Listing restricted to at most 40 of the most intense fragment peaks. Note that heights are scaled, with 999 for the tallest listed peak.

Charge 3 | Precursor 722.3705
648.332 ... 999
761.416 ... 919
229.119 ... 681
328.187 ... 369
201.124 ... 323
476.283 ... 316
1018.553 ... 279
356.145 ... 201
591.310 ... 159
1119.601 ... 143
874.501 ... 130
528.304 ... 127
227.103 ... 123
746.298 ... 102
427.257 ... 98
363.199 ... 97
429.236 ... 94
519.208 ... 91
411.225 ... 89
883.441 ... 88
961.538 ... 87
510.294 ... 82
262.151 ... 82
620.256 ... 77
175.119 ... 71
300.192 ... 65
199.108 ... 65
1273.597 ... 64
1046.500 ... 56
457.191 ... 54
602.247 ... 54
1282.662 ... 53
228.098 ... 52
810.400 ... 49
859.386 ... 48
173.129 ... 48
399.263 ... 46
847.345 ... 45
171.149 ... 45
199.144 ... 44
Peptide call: VEVVTPEEYTGSIIGDLTSR
Confidence: confident, 99%
Alternatives: none close
Calculated monoisotopic mass: 2164.0899 Da | Error: -0.1 ppm | Share of listed intensity explained: 93% | Stretches of unproven order: V1-E2, P6-E8
Peak identities: y6+ 648.33; y7+ 761.42; b2+ 229.12; b3+ 328.19; a2+ 201.12; y4+ 476.28; y10+ 1018.55; internal PEE 356.15; y5+ 591.31; y11+ 1119.60; y8+ 874.50; b5+ 528.30; internal PE 227.10; b4+ 427.26; y3+ 363.20; y8-NH3++ 429.24; internal PEEY 519.21; b8+ 883.44; y9+ 961.54; b5-H2O+ 510.29; y2+ 262.15; internal PEEYT 620.26; y1+ 175.12; a3+ 300.19; internal TP 199.11; b12-H2O+ 1273.60; b9+ 1046.50; internal TPEE 457.19; y12+ 1282.66; y15-H2O++ 810.40; a4+ 399.26; internal VV-CO 171.15; internal VV 199.14

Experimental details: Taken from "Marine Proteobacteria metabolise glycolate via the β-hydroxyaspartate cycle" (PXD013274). The sample material stems from Paracoccus denitrificans PD1222. Digested with trypsin. The data come from Q Exactive.